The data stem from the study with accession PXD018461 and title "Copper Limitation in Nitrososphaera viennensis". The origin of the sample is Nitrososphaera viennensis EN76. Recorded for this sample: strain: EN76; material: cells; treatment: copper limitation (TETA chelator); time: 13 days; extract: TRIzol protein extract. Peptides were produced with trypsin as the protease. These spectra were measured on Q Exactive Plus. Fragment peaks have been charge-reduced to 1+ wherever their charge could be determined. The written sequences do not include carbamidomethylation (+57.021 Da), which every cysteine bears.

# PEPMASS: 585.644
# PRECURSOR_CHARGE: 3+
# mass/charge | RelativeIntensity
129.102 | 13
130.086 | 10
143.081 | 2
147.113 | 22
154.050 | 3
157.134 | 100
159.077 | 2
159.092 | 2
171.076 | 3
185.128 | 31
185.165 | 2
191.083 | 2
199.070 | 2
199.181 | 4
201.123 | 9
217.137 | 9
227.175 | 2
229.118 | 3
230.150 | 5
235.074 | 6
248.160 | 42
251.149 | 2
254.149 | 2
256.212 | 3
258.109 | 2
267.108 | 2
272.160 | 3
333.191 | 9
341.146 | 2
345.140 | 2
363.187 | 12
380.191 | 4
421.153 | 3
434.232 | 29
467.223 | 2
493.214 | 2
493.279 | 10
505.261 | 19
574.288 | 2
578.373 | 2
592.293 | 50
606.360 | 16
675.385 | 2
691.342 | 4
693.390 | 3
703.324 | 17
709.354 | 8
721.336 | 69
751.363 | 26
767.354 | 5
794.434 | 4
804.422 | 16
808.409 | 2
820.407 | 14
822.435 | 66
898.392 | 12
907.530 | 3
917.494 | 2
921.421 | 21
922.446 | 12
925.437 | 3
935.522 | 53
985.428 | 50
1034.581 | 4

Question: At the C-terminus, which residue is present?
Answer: That is lysine (K).

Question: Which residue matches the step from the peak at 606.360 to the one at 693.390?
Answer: The residue matching the gap of 87.030 is serine (S), residue mass 87.032.

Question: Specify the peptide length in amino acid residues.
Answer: Number of residues: 16.

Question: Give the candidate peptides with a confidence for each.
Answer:
1. ILEHLSELVESAADTK 99%

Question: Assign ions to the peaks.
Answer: {"147.113": "y1 +K", "248.160": "y2 +T", "363.187": "y3 +D", "505.261": "y5 +AA", "592.293": "y6 +S", "721.336": "y7 +E", "820.407": "y8 +V", "227.175": "b2 +IL", "493.279": "b4 +EH", "606.360": "b5 +L", "693.390": "b6 +S", "822.435": "b7 +E", "935.522": "b8 +L", "1034.581": "b9 +V", "129.102": "y1-H2O", "130.086": "y1-NH3", "230.150": "y2-H2O", "574.288": "y6-H2O", "703.324": "y7-H2O", "675.385": "b6-H2O", "804.422": "b7-H2O", "199.181": "a2", "907.530": "a8", "143.081": "int AA", "159.077": "int SA", "201.123": "int LS", "229.118": "int VE", "251.149": "int HL", "258.109": "int AAD", "267.108": "int EH", "345.140": "int SAAD", "380.191": "int LEH", "467.223": "int EHLS"}

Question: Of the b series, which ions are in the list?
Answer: b2, b4, b5, b6, b7, b8 and b9.

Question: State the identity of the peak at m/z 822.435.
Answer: m/z 822.435 corresponds to b7, i.e. the first 7 residues (ILEHLSE), charge 1+.

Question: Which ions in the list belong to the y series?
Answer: y1, y2, y3, y5, y6, y7 and y8.